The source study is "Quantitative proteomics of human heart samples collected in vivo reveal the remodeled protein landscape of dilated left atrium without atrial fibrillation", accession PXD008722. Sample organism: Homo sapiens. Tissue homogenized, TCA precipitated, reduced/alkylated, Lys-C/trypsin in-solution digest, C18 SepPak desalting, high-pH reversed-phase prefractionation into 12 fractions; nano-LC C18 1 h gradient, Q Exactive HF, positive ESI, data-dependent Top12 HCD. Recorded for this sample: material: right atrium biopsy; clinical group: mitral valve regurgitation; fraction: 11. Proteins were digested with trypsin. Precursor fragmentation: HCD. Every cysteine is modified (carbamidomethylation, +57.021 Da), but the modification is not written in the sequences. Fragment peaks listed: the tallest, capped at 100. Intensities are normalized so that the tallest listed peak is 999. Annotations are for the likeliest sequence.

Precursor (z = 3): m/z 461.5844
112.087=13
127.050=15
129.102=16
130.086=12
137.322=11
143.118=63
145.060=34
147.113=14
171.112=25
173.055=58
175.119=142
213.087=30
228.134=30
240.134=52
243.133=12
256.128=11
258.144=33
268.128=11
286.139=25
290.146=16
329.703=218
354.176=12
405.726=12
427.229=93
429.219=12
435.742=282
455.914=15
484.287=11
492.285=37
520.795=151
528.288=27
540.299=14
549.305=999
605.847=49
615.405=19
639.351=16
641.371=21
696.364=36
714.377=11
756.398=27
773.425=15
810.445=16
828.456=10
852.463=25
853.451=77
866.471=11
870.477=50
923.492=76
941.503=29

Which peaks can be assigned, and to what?
175.119,y1
290.146,y2
329.703,y5++
773.425,y6
870.477,y7
435.742,y7++
492.285,y8++
520.795,y9++
549.305,y10++
605.847,y11++
173.055,b2
286.139,b3
429.219,y3-NH3
528.288,y4-NH3
641.371,y5-NH3
756.398,y6-NH3
852.463,y7-H2O
853.451,y7-NH3
427.229,y7-NH3++
540.299,y10-H2O++
268.128,b3-H2O
145.060,a2
258.144,a3
143.118,internal GL-CO
171.112,internal GL
213.087,internal PD
228.134,internal GLG
484.287,internal DIVR
696.364,internal PDIVRD
112.087,imm(R-NH3)

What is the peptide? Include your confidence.
DGLGGLPDIVRDR (99%)

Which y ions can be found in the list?
y1, y2, y5, y6, y7, y8, y9, y10 and y11.